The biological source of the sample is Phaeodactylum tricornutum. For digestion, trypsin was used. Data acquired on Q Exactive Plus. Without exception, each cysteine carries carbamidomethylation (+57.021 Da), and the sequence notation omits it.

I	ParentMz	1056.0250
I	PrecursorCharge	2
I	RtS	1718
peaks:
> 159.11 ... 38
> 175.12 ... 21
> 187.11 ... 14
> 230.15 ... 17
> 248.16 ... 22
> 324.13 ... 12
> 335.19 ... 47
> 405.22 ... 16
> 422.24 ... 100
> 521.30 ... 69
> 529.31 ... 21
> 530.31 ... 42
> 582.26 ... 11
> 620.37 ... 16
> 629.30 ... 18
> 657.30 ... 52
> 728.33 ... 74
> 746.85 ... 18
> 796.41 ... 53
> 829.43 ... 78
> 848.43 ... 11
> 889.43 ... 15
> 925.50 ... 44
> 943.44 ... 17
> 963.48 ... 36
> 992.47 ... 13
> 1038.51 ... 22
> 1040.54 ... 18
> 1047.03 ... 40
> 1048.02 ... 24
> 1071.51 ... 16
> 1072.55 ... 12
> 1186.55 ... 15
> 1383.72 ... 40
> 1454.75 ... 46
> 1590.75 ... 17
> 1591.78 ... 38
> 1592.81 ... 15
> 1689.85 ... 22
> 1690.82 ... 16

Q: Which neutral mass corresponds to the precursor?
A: Mass (neutral) 2110.035 Da, computed as (m/z − 1.00728) × 2.

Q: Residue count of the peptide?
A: Residues: 20.

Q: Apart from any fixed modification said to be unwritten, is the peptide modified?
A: None to report.

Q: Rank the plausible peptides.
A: SVFGEHATNKDGTFVVSSTK (99%)

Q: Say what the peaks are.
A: b7 728.33, y5 521.30, y15++ 796.41, b6 657.30, y3 335.19, y14 1454.75, y9 925.50, precursor-H2O++ 1047.03, y13 1383.72, y15 1591.78, a2 159.11, y2 248.16, b16 1689.85, a6 629.30, y10 1040.54, y2-H2O 230.15, b15 1590.75, b9 943.44, b10 1071.51, y6 620.37, internal GTFV 405.22, b11 1186.55, y17++ 889.43, b2 187.11, internal GEH 324.13